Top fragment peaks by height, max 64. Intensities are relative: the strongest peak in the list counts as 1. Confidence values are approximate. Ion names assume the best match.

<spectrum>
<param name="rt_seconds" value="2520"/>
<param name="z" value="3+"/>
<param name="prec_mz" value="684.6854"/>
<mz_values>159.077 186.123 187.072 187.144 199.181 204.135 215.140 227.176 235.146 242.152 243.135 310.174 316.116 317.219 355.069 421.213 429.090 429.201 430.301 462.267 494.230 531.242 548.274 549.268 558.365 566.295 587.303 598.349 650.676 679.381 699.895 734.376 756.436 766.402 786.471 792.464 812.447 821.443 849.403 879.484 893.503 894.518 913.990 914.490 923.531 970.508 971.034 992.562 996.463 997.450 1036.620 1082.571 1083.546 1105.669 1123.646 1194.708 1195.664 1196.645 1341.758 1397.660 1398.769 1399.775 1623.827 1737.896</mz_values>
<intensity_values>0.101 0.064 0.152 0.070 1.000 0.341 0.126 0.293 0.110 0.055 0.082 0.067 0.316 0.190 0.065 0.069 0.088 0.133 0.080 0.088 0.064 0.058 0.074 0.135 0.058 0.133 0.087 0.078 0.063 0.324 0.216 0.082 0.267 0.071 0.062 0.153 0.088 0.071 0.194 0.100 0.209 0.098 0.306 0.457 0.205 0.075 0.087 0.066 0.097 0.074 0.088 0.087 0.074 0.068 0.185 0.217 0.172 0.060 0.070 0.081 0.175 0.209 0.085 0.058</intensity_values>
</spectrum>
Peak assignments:
mz,ion
310.174,y2
566.295,y4
679.381,y5
792.464,y6
893.503,y7
587.303,b5
734.376,b6
849.403,b7
996.463,b8
421.213,y3-NH3
549.268,y4-NH3
Peptide: SKEELFDFYTILQQYK
Est. probability: 0.99
Precursor mass error: +4.5 ppm
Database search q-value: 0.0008
Measured neutral mass: 2051.034 Da
Further peaks fit a co-eluting peptide: ILGEELGFASLHDLQLLGK, 3+, precursor 685.05. Ions: y2 204.135, b2 227.176, y3 317.219, y4 430.301, y5 558.365, y7 786.471, y8 923.531, y9 1036.620, y10 1123.646, y12 1341.758, y13 1398.769

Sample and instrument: Sample conditions: organism: Plasmodium falciparum; strain: NF54; extract: streptavidin pull-down of biotinylated proteins; method: nanoLC-MS/MS Orbitrap Exploris 480 DDA positive mode. Digested with trypsin. Fragmentation mode: HCD.